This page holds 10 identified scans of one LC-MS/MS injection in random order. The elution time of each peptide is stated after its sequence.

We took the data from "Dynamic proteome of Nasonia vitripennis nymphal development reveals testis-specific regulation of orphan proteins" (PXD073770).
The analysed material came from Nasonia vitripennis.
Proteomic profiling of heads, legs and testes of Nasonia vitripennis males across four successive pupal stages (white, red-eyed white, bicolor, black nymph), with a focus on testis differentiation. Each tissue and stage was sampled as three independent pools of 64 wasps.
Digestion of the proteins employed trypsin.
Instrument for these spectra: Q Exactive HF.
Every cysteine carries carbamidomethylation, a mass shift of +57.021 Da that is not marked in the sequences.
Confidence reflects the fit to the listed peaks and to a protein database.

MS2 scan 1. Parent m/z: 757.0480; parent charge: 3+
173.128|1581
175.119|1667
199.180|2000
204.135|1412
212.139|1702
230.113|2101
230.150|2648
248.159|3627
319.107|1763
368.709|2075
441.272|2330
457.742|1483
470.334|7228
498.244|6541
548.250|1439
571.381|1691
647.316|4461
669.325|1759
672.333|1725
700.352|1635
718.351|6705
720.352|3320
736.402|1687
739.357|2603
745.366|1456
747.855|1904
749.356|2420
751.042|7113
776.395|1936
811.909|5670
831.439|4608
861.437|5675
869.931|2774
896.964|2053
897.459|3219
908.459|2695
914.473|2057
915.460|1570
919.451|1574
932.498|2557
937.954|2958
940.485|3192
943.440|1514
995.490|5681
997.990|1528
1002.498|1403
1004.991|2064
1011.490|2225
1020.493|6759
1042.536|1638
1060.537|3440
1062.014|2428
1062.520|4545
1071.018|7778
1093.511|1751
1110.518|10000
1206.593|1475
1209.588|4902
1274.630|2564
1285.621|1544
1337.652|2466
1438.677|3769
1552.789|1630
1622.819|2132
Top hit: KTCSAVALTQVDSGDRANFTK (0.99)
Matched peaks: 1110.52: y(10); 1071.02: y(20)^2+; 751.04: prec-18^3+; 1020.49: y(19)^2+; 718.35: b(7); 498.24: y(9)^2+; 995.49: y(9); 861.44: y(16)^2+; 811.91: y(15)^2+; 1209.59: y(11); 831.44: b(8); 1062.52: b(20)^2+ 13C; 647.32: b(6); 1438.68: y(13); 248.16: y(2); 1060.54: b(10); 897.46: y(17)^2+ 13C; 940.49: y(18)^2+; 937.95: b(18)^2+; 908.46: y(8); 230.15: b(2); 1274.63: b(12); 932.50: b(9); 1337.65: y(12); 1062.01: b(20)^2+; 1011.49: b(19)^2+; 1622.82: y(15); 230.11: internal TQ; 368.71: y(6)^2+; 914.47: b(9)-18; 896.96: y(17)^2+; 776.40: y(14)^2+; 319.11: internal CSA; 669.33: y(12)^2+; 672.33: b(13)-18^2+; 212.14: b(2)-18; 736.40: y(6); 1042.54: b(10)-18; 700.35: b(7)-18; 915.46: b(9)-17; 457.74: b(9)-18^2+; 548.25: b(5)
RT: 37.2 min

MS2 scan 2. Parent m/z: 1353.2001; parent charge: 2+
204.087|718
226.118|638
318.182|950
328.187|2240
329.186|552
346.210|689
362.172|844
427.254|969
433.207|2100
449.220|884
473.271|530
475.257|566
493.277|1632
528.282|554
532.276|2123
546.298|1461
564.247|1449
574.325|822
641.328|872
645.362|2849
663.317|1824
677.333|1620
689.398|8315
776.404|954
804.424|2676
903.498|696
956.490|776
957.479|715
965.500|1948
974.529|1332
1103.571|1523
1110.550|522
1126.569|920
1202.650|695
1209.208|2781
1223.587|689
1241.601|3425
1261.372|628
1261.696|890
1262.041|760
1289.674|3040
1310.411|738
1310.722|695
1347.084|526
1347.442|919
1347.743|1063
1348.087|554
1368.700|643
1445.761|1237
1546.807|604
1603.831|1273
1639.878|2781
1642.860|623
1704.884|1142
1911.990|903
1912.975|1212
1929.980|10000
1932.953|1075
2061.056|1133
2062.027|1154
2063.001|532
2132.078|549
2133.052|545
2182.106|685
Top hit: VIDVFAMPQTGTGVSVEAVDPVFQAK (0.99)
Matched peaks: 1929.98: y(19); 689.40: y(6); 1289.67: y(12); 645.36: b(6); 804.42: y(7); 328.19: b(3); 433.21: internal DVFA; 965.50: y(19)^2+; 493.28: y(4); 1103.57: y(10); 974.53: y(9); 1603.83: y(16); 1445.76: y(14); 1912.98: y(19)-17; 1704.88: y(17); 2061.06: y(20); 427.25: b(4); 776.40: b(7); 318.18: internal VFA; 1911.99: y(19)-18; 449.22: internal VFAM; 362.17: internal DVF; 574.33: b(5); 956.49: y(19)-18^2+; 903.50: y(8); 1202.65: y(11); 346.21: y(3); 226.12: internal PQ; 1546.81: y(15); 475.26: internal IDVF; 329.19: y(3)-17; 2132.08: y(21)
RT: 85.2 min

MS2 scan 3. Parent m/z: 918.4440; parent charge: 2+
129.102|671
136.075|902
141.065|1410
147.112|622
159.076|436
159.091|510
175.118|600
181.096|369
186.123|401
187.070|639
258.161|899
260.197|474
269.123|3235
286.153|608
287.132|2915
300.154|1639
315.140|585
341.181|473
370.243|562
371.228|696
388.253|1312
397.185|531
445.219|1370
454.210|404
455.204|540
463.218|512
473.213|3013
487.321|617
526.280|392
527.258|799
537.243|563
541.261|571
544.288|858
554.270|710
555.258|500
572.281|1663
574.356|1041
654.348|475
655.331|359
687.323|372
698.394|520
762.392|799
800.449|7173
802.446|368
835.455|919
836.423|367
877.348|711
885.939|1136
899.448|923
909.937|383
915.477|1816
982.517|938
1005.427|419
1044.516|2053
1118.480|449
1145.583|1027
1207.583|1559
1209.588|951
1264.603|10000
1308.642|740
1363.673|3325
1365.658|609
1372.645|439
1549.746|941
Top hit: GTQWVGYEDPESVQIK (0.99)
Matched peaks: 1264.60: y(11); 800.45: y(7); 1363.67: y(12); 269.12: b(3)-18; 473.21: b(4); 287.13: b(3); 1044.52: y(9); 915.48: y(8); 572.28: b(5); 1207.58: y(10); 141.07: b(2)-18; 445.22: a(4); 388.25: y(3); 574.36: y(5); 1549.75: y(13); 136.08: immonium Y; 258.16: internal WV-28; 544.29: a(5); 554.27: b(5)-18; 371.23: y(3)-17; 129.10: y(1)-18; 147.11: y(1); 487.32: y(4); 286.15: internal WV; 541.26: internal PESVQ; 370.24: y(3)-18; 455.20: b(4)-18; 159.09: immonium W; 555.26: b(5)-17; 654.35: internal PESVQI; 260.20: y(2); 159.08: b(2); 909.94: prec-17^2+
Further peaks fit a co-eluting peptide: GELYYYFHQQLM(+15.99)AR, 2+, precursor 917.93. Ions: 175.12: y(1); 187.07: b(2); 300.15: b(3); 463.22: b(4); 762.39: y(6); 899.45: y(7); 1372.65: y(10)
RT: 63.4 min

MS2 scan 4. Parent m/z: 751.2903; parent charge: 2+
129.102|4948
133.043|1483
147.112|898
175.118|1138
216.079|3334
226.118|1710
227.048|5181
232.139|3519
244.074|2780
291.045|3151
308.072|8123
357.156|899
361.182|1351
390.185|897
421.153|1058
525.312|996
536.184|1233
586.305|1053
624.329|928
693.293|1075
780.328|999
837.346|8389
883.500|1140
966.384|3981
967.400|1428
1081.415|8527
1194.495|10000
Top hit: CM(+15.99)LDEGSCTAEGR (0.99)
Matched peaks: 1194.50: y(11); 1081.42: y(10); 837.35: y(8); 308.07: b(2); 966.38: y(9); 232.14: y(2); 244.07: b(2)-64; 133.04: a(1); 361.18: y(3); 536.18: b(4); 175.12: y(1); 693.29: y(6); 421.15: b(3); 780.33: y(7); 357.16: b(3)-64
RT: 21.9 min

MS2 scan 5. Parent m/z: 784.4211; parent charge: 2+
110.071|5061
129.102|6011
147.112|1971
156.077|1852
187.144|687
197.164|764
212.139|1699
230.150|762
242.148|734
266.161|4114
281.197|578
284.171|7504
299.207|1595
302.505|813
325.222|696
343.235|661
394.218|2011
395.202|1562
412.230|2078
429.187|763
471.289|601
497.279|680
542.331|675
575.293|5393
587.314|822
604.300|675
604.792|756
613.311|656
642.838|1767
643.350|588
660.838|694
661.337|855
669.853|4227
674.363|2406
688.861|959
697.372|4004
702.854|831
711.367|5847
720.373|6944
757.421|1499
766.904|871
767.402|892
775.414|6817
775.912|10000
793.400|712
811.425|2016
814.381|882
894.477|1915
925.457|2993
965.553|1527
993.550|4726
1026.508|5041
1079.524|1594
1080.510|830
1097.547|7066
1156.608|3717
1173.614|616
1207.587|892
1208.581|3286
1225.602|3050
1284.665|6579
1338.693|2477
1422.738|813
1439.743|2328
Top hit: KTIQATNHVYQHK (0.99)
Matched peaks: 775.91: prec-17^2+; 284.17: y(2); 1097.55: y(9); 720.37: y(12)^2+; 775.41: prec-18^2+; 1284.67: b(11); 129.10: y(1)-18; 711.37: b(12)^2+; 575.29: y(4); 110.07: immonium H; 1026.51: y(8); 993.55: b(9); 669.85: y(11)^2+; 266.16: y(2)-18; 1156.61: b(10); 1208.58: y(10)-17; 1225.60: y(10); 925.46: y(7); 1338.69: y(11); 674.36: y(5); 1439.74: y(12); 412.23: y(3); 811.43: y(6); 394.22: y(3)-18; 147.11: y(1); 894.48: b(8); 642.84: b(11)^2+; 212.14: b(2)-18; 1079.52: y(9)-18; 395.20: y(3)-17; 965.55: a(9); 757.42: b(7); 1207.59: y(10)-18; 661.34: y(11)-17^2+; 702.85: b(12)-17^2+; 1080.51: y(9)-17; 429.19: internal YQH; 230.15: b(2); 604.79: y(10)-17^2+; 242.15: internal IQ; 325.22: b(3)-18; 660.84: y(11)-18^2+; 497.28: b(9)^2+; 604.30: y(10)-18^2+; 542.33: b(5); 343.24: b(3); 613.31: y(10)^2+; 471.29: b(4)
RT: 10.0 min

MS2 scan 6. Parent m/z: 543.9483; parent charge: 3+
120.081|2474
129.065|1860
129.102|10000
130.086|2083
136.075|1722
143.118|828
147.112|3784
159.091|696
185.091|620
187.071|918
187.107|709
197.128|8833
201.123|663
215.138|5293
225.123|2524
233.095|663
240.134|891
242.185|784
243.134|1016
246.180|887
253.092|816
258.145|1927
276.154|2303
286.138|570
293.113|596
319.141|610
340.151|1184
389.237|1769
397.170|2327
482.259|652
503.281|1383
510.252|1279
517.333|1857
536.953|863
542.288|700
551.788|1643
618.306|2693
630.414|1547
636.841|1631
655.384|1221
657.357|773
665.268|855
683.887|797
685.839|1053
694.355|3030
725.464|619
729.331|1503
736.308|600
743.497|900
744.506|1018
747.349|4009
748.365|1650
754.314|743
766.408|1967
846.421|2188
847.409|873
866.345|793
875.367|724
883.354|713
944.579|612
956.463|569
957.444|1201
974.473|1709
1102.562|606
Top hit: EIDGLKQVEDNLEK (0.99)
Matched peaks: 129.10: y(1)-18; 215.14: a(2); 747.35: y(6); 147.11: y(1); 694.36: y(12)^2+; 618.31: y(5); 225.12: b(2)-18; 397.17: b(4)-18; 276.15: y(2); 846.42: y(7); 130.09: y(1)-17; 766.41: b(7)-18; 258.15: y(2)-18; 389.24: y(3); 974.47: y(8); 551.79: y(9)^2+; 636.84: y(11)^2+; 503.28: y(4); 510.25: b(5)-18; 957.44: y(8)-17; 340.15: b(3)-18; 685.84: y(12)-17^2+; 243.13: b(2); 242.19: internal LK; 1102.56: y(9); 286.14: internal IDG; 956.46: y(8)-18
RT: 58.8 min

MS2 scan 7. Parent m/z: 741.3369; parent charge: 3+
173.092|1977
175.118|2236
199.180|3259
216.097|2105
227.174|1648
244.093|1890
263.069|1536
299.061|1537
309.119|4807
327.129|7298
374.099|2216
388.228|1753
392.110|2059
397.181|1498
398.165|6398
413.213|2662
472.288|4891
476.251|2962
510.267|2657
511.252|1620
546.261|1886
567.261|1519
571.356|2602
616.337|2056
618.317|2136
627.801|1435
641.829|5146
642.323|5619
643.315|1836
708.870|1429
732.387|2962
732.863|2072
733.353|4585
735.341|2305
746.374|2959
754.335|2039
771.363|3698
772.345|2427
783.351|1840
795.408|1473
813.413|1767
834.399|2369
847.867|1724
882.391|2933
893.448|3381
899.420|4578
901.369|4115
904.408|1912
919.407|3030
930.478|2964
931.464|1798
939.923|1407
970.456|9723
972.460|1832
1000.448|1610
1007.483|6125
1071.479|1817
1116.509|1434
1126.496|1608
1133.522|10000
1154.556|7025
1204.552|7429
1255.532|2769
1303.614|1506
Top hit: QSQAIEDM(+15.99)VAYAQETQHEK (0.99)
Matched peaks: 1133.52: y(9); 970.46: y(8); 1204.55: y(10); 327.13: b(3)-17; 398.17: b(4)-17; 642.32: y(5); 899.42: y(7); 901.37: b(8)-18; 771.36: y(6); 882.39: y(7)-17; 413.21: y(3); 510.27: b(5)-18; 772.35: b(7); 735.34: prec-18^3+; 374.10: internal EDM(+15.99)-18; 216.10: b(2); 392.11: internal EDM(+15.99); 754.34: b(7)-18; 904.41: y(15)^2+; 783.35: y(13)^2+; 643.32: y(11)-18^2+; 1071.48: b(10)-18; 847.87: y(14)^2+; 511.25: b(5)-17; 1000.45: b(9)-18; 263.07: internal DM(+15.99); 567.26: y(9)^2+; 1303.61: y(11); 397.18: b(4)-18; 939.92: y(16)^2+
Further peaks fit a co-eluting peptide: AEKFNFQTEVNR, 2+, precursor 741.87. Ions: 175.12: y(1); 388.23: y(3); 476.25: b(4); 618.32: y(5); 746.37: y(6); 893.45: y(7); 1007.48: y(8); 1154.56: y(9)
RT: 37.7 min

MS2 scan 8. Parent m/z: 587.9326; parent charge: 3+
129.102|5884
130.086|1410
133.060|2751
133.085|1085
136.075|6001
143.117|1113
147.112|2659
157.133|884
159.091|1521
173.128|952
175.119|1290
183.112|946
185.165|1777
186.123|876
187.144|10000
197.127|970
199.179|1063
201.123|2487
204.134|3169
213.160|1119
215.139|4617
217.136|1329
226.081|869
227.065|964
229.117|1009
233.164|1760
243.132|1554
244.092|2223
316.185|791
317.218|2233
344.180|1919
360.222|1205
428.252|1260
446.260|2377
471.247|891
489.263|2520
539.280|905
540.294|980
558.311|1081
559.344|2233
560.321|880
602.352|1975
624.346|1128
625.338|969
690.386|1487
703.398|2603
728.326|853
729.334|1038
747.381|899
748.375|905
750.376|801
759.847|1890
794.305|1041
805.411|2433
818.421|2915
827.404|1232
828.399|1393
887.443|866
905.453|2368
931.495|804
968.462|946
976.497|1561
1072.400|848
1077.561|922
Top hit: DQCDKFYDMIEIGK (0.99)
Matched peaks: 136.08: immonium Y; 129.10: y(1)-18; 204.13: y(2); 147.11: y(1); 805.41: y(7); 446.26: y(4); 317.22: y(3); 559.34: y(5); 244.09: b(2); 759.85: y(12)^2+; 690.39: y(6); 130.09: y(1)-17; 428.25: y(4)-18; 794.31: b(6); 227.07: b(2)-17; 186.12: y(2)-18; 226.08: b(2)-18; 1072.40: b(8)
Further peaks fit a co-eluting peptide: TITLEVEASDTIENVK, 3+, precursor 587.97. Ions: 215.14: b(2); 316.19: b(3); 360.22: y(3); 489.26: y(4); 558.31: b(5); 602.35: y(5); 703.40: y(6); 818.42: y(7); 905.45: y(8); 976.50: y(9)
RT: 72.0 min

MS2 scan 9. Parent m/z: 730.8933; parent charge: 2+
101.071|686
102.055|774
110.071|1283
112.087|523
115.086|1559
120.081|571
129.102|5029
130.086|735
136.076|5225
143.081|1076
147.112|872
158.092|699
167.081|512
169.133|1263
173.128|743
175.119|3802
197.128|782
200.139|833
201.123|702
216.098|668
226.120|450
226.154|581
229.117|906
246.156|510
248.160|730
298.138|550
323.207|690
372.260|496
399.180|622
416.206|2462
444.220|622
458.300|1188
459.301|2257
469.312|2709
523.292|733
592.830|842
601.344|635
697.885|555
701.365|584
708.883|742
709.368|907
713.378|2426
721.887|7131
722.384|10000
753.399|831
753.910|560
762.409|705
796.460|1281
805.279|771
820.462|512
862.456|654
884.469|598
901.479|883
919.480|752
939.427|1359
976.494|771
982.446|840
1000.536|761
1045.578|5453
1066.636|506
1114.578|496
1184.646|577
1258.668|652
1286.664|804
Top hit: QMRPGAFLVNTAR (0.99)
Matched peaks: 722.38: prec-17^2+; 721.89: prec-18^2+; 1045.58: y(10); 175.12: y(1); 416.21: b(3); 901.48: b(8); 592.83: y(11)-17^2+; 1286.66: b(12); 1000.54: b(9); 523.29: y(10)^2+; 158.09: y(1)-17; 101.07: a(1); 216.10: internal NT; 1258.67: a(12); 601.34: y(11)^2+; 399.18: b(3)-17; 444.22: y(4)-17; 1184.65: y(11)-17; 120.08: immonium F; 112.09: immonium R-17; 820.46: y(7); 246.16: y(2); 1114.58: b(10); 226.12: internal PGA
RT: 45.1 min

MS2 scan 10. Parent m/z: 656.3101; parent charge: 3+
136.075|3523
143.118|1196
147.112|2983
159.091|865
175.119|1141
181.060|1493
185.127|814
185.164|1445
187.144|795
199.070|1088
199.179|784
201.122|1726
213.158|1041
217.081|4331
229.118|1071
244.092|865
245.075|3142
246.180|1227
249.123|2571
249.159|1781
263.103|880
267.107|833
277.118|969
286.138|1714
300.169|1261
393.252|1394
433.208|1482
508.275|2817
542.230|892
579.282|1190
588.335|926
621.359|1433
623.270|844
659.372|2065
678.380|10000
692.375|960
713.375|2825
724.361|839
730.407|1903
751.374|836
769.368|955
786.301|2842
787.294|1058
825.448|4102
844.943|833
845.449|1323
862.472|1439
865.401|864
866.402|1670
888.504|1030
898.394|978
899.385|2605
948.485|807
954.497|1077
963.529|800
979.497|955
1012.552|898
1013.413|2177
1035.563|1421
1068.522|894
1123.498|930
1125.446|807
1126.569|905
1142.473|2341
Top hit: DEFQHELNEFGIDFVK (0.99)
Matched peaks: 678.38: y(6); 217.08: a(2); 825.45: y(7); 245.08: b(2); 147.11: y(1); 786.30: b(6); 508.28: y(4); 899.39: b(7); 249.12: internal EF-28; 1142.47: b(9); 201.12: internal ID-28; 286.14: internal GID; 433.21: internal FGID; 621.36: y(5); 393.25: y(3); 246.18: y(2); 954.50: y(8); 229.12: internal ID; 277.12: internal EF; 1068.52: y(9); 542.23: internal EFQH; 263.10: internal DF; 244.09: internal NE; 724.36: y(12)^2+; 267.11: internal HE; 1125.45: b(9)-17
RT: 83.2 min